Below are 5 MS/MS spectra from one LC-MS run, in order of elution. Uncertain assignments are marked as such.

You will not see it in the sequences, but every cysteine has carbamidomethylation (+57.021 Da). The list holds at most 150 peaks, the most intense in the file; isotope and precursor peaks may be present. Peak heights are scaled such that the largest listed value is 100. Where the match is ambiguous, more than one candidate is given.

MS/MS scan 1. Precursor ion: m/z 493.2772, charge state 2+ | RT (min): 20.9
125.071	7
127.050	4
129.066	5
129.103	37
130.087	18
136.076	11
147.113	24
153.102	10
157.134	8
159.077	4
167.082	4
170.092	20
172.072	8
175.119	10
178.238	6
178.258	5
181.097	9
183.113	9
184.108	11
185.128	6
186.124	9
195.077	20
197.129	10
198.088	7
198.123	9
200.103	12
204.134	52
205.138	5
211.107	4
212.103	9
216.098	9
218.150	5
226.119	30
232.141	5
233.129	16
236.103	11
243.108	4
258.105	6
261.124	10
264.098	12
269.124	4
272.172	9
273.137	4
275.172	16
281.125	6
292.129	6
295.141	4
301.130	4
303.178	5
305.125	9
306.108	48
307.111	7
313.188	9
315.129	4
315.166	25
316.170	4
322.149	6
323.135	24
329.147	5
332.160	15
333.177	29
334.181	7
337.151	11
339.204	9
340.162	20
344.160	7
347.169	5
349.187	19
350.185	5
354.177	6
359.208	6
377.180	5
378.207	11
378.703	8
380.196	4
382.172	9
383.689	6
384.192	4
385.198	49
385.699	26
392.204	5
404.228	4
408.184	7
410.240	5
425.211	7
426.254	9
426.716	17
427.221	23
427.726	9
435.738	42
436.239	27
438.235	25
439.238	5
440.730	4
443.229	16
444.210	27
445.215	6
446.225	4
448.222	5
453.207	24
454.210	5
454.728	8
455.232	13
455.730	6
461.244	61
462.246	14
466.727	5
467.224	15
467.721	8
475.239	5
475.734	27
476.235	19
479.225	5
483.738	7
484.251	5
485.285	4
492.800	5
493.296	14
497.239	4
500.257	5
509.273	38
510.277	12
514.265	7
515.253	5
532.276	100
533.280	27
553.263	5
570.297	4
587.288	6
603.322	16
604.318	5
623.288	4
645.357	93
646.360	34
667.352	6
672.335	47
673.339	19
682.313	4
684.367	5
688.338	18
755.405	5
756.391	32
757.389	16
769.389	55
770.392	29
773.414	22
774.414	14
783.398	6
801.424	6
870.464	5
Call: ALITSPNNR
Confidence in the match: weak, 40%
Runners-up: ELPLGEAAGK selected as M+1, very weak, 20%
Peak annotations, assuming the first: a2 (157.13) | y1 (175.12) | b2 (185.13) | y3-H2O (385.20) | y7-H2O++ (392.20) | y4 (500.26) | y5 (587.29) | y6 (688.34) | y7 (801.42)

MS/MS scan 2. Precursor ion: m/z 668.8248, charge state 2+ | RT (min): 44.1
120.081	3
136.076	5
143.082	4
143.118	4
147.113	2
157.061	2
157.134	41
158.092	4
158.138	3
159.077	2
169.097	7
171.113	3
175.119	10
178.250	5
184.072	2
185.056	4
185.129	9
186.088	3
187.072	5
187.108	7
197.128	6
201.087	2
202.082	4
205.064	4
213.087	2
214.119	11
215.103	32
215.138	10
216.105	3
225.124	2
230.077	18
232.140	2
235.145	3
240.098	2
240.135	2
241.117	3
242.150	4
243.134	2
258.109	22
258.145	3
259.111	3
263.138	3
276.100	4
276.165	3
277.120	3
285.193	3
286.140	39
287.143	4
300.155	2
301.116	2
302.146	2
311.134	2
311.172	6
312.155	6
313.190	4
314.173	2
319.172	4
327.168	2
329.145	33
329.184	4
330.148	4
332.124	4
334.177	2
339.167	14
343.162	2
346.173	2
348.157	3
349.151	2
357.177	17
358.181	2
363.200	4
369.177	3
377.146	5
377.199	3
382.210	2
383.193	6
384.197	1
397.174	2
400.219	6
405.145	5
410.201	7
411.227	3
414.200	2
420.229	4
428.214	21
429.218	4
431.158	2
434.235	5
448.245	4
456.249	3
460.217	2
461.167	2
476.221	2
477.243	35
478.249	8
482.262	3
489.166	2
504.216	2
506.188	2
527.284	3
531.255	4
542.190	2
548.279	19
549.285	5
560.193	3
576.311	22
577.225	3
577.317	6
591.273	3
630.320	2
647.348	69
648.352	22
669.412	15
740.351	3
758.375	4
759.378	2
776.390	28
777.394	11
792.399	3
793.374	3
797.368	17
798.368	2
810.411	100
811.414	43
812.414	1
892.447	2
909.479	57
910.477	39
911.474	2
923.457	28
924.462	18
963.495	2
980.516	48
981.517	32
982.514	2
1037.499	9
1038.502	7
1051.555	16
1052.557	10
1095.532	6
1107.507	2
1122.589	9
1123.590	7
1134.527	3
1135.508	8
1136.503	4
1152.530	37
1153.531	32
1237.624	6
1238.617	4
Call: no confident match
Several fragments fit a peptide of similar m/z: VDAAAVYVNASTR [z=2] - y1 (175.12) | b2 (215.10) | y2 (276.17) | b3 (286.14) | b4 (357.18) | y3 (363.20) | b5 (428.21) | y4 (434.24) | b6 (527.28) | y5 (548.28) | y6 (647.35) | y7 (810.41) | y8 (909.48) | y9 (980.52) | y10 (1051.56) | y11 (1122.59) | y12 (1237.62)

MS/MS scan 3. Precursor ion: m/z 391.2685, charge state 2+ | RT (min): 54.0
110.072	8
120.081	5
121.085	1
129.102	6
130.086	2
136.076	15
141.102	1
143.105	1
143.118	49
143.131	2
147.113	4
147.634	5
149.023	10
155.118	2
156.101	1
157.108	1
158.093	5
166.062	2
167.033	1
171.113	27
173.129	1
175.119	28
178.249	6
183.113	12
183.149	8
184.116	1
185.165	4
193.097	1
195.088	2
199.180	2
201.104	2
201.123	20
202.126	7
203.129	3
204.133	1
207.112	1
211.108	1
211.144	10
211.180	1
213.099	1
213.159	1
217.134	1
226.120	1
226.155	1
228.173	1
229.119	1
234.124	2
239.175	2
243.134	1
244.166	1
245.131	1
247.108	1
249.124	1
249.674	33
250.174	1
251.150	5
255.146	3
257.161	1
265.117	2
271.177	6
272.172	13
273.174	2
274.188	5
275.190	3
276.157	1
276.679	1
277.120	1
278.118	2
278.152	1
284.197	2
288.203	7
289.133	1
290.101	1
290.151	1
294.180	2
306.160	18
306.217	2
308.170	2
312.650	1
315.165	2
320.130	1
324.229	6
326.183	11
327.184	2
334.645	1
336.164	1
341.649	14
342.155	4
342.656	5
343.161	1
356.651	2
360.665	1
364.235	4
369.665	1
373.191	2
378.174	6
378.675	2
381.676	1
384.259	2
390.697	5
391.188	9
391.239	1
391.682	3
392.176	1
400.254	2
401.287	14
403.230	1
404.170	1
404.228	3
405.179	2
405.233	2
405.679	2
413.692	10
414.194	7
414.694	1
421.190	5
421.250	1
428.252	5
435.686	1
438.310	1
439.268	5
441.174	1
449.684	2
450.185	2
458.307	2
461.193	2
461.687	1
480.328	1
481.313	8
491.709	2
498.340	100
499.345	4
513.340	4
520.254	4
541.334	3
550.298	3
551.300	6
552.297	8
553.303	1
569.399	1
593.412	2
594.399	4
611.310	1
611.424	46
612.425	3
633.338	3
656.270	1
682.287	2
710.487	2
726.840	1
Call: AVLPLIR
Confidence in the match: strong, 95%
Monoisotopic mass: 780.5222 Da | Intensity explained: 49% | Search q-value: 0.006
Peak annotations: a2 (143.12) | y1-H2O (157.11) | y1-NH3 (158.09) | b2 (171.11) | y1 (175.12) | internal LP-CO (183.15) | internal VL-CO (185.17) | internal LP (211.14) | internal VL (213.16) | y4++ (249.67) | y4++ isotope (250.17) | y2-NH3 (271.18) | b3 (284.20) | y2 (288.20) | y5++ (306.22) | internal LPL (324.23) | y3-NH3 (384.26) | y3 (401.29) | y4-H2O (480.33) | y4-NH3 (481.31) | y4 (498.34) | y4 isotope (499.35) | y5-NH3 (594.40) | y5 (611.42) | y5 isotope (612.43) | y6 (710.49)

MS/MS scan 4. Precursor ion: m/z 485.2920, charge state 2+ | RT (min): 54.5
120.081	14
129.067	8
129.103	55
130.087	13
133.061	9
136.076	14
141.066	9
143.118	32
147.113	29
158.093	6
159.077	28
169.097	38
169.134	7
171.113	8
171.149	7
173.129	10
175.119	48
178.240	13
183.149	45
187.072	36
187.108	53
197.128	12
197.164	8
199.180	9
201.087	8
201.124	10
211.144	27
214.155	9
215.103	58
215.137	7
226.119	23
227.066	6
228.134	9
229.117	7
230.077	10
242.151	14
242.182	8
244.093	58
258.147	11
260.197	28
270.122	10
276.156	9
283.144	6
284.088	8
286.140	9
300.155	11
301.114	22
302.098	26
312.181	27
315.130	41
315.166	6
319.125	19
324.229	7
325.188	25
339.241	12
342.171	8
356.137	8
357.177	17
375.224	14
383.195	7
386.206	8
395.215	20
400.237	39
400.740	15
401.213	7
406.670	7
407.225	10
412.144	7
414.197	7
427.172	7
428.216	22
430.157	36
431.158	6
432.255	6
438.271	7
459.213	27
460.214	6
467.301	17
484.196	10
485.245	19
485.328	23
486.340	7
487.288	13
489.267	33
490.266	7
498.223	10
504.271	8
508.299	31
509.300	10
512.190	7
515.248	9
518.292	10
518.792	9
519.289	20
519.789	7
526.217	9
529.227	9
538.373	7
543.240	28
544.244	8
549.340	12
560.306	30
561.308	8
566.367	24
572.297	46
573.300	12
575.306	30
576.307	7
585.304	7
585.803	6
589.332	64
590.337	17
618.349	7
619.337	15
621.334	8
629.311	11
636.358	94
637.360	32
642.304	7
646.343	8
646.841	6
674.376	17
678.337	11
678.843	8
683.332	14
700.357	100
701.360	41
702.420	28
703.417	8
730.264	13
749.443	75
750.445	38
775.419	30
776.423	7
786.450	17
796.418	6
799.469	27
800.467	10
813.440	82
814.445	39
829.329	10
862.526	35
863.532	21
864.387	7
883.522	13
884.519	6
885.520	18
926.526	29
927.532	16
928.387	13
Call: GLPLAETLR
Confidence in the match: moderate, 80%
Peak annotations: a2 (143.12) | y1-NH3 (158.09) | b2 (171.11) | y1 (175.12) | y7++ (400.24) | y7++ isotope (400.74) | y4 (518.29) | y5 (589.33) | y5 isotope (590.34) | y6 (702.42) | y6 isotope (703.42) | y7 (799.47) | y7 isotope (800.47)
Likely interfering peptide: AM[+15.9949]HAGMDVVKPLLAGGDIK [z=4] - y1 (147.11) | y2 (260.20) | b3 (356.14) | y3 (375.22) | b5 (484.20) | y5 (489.27) | y6 (560.31) | b7 (730.26) | b8 (829.33) | y9 (883.52)

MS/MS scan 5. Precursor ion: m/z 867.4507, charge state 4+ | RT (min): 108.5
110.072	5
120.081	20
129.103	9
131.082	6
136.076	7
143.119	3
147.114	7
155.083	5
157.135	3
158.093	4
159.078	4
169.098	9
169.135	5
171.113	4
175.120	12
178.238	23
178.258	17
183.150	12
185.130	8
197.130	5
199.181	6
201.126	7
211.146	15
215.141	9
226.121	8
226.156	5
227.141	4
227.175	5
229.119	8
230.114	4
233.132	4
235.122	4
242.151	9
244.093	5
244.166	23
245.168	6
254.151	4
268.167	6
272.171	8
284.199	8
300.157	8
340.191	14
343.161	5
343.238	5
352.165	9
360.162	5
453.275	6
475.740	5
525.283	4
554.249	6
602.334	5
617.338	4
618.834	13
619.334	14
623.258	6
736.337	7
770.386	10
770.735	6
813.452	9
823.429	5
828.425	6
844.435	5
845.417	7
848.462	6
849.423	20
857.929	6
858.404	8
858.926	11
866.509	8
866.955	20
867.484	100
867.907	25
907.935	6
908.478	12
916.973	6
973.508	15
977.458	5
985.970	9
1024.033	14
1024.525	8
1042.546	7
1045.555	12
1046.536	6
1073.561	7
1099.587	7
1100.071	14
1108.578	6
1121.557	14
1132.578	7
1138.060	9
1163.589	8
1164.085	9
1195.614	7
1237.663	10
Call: none found

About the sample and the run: Sample: Moorella thermoacetica ATCC 39073. Proteomics of the Moorella thermoacetica-CdS photosynthetic biohybrid system, aiming to clarify electron transport, CO2 fixation and energy production. Sample details: strain: ATCC 39073. The protease here was trypsin. Instrument: Orbitrap Fusion Lumos; fragmentation: HCD.